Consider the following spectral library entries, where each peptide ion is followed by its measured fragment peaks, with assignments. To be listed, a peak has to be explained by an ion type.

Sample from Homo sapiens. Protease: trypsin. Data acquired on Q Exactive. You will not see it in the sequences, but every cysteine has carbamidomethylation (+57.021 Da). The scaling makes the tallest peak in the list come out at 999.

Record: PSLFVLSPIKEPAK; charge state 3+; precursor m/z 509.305
157.098; 431 a2,
167.082; 221 b2-H2O,
185.093; 498 b2,
201.123; 348 y2-NH3,
219.149; 248 int(FV-CO),
233.165; 124 int(LF-CO),
247.145; 101 int(FV),
261.159; 221 int(LF),
280.165; 407 b3-H2O,
297.191; 123 y3-H2O,
298.176; 253 b3,
315.203; 598 y3,
339.237; 158 int(PIK),
348.191; 346 int(SLF),
417.250; 282 a4,
426.233; 247 y4-H2O,
435.257; 270 y8++,
444.244; 269 y4,
445.245; 483 b4,
468.284; 285 int(PIKE),
526.305; 203 b5-H2O,
544.315; 445 b5,
555.315; 187 y5-NH3,
572.342; 464 y5,
614.869; 133 y11++,
668.401; 95 y6-NH3,
685.432; 209 y6,
782.479; 595 y7,
869.511; 999 y8,
982.592; 473 y9,
1081.654; 274 y10
Confidence: almost certain, 99%